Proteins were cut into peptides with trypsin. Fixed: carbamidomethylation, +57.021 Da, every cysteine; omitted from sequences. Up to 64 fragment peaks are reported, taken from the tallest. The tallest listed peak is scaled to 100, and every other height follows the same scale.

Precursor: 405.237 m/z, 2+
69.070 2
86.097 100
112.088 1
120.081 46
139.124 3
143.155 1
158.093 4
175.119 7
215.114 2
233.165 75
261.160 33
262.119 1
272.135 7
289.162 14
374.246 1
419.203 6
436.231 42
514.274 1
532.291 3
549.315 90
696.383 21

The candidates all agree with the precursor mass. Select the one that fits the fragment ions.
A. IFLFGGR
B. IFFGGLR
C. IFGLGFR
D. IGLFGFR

Result: A, IFLFGGR. b and y ions that find a matching peak: 7 for A, 4 for B, 4 for C and 2 for D.

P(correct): 0.99
Fragment matches: L/I immonium (86.097), y5 (549.315), a2 (233.165), F immonium (120.081), y4 (436.231), b2 (261.160), y6 (696.383), y3 (289.162), y1 (175.119), y3-NH3 (272.135), y4-NH3 (419.203), y1-NH3 (158.093), y5-NH3 (532.291), y2-NH3 (215.114), R-NH3 immonium (112.088), internal FGG (262.119), b3 (374.246)